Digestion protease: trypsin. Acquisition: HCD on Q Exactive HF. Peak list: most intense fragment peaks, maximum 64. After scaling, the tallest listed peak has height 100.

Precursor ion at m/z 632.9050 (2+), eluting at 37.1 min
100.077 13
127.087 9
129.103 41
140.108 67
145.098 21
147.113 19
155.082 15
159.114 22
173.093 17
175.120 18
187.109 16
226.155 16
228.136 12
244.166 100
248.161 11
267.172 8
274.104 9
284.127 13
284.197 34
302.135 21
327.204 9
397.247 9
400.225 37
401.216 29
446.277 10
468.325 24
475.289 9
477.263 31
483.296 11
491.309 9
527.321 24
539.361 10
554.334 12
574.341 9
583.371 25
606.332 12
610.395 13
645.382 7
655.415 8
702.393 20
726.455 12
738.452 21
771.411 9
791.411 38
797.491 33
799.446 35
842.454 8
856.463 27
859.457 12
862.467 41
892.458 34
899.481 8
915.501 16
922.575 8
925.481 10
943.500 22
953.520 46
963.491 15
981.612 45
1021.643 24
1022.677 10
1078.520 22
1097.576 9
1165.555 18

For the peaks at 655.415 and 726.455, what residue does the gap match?
The separation is 71.040, consistent with alanine (A) at residue mass 71.037.

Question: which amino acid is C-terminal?
Lysine (K)

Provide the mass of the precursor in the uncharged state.
1263.795 Da, calculated as (m/z − 1.00728) × 2.

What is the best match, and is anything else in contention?
VK(prop)K(prop)AAKPSVPK (prob. 90%)

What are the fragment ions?
y2 (244.17) | y9 (981.61) | y1-H2O (129.10) | b2 (284.20) | y8 (797.49) | y10^2+ (583.37) | b3 (468.33) | b9 (1021.64) | y5 (527.32) | y1 (147.11) | y2-H2O (226.16) | b5 (610.40) | y7 (726.46) | b4 (539.36) | y9^2+ (491.31) | K(prop)AA internal (327.20) | y6 (655.42) | b8 (922.58) | b2-NH3 (267.17)

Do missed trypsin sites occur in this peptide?
No, none.

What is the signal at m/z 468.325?
Ion: b3. m/z: 468.325. Corresponds to the first 3 residues (VKK), charge 1+.

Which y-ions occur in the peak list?
y1, y2, y5, y6, y7, y8, y9 and y10.